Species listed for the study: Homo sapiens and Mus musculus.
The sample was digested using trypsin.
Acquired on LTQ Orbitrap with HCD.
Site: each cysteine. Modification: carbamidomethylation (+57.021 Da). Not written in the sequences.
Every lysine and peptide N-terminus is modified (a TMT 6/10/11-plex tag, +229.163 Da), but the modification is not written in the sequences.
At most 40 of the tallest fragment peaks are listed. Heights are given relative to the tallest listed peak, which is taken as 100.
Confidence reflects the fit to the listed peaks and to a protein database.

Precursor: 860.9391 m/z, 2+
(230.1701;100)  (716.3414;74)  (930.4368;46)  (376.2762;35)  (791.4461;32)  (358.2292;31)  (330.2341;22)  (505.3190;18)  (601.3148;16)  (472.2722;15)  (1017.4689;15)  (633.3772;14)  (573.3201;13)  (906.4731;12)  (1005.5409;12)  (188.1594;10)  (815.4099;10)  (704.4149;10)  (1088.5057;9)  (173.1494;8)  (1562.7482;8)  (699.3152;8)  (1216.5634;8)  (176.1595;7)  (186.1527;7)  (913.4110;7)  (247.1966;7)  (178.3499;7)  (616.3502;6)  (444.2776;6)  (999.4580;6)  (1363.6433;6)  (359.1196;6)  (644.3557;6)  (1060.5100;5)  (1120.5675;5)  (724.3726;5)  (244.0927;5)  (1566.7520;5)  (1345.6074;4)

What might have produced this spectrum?
QNEDVDSAQEK [high, 99%]

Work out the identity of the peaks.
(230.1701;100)[cleaved tag]  (716.3414;74)[b4]  (930.4368;46)[b6]  (376.2762;35)[y1]  (791.4461;32)[y5]  (358.2292;31)[b1]  (330.2341;22)[a1]  (505.3190;18)[y2]  (601.3148;16)[b3]  (472.2722;15)[b2]  (1017.4689;15)[b7]  (633.3772;14)[y3]  (573.3201;13)[a3]  (906.4731;12)[y6]  (1005.5409;12)[y7]  (188.1594;10)[unknown]  (815.4099;10)[b5]  (704.4149;10)[y4]  (1088.5057;9)[b8]  (173.1494;8)[unknown]  (1562.7482;8)[unknown]  (699.3152;8)[b4-NH3]  (1216.5634;8)[b9]  (176.1595;7)[unknown]  (186.1527;7)[unknown]  (913.4110;7)[b6-NH3]  (247.1966;7)[unknown]  (178.3499;7)[unknown]  (616.3502;6)[y3-NH3]  (444.2776;6)[a2]  (999.4580;6)[b7-H2O]  (1363.6433;6)[y10]  (359.1196;6)[int(NED)]  (644.3557;6)[unknown]  (1060.5100;5)[a8]  (1120.5675;5)[y8]  (724.3726;5)[unknown]  (244.0927;5)[int(NE)]  (1566.7520;5)[unknown]  (1345.6074;4)[b10]

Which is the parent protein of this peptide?
CCR4-NOT transcription complex subunit 8 (CNOT8, Q9UFF9, Homo sapiens), residues 270 to 280.

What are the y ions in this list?
y1, y2, y3, y4, y5, y6, y7, y8 and y10.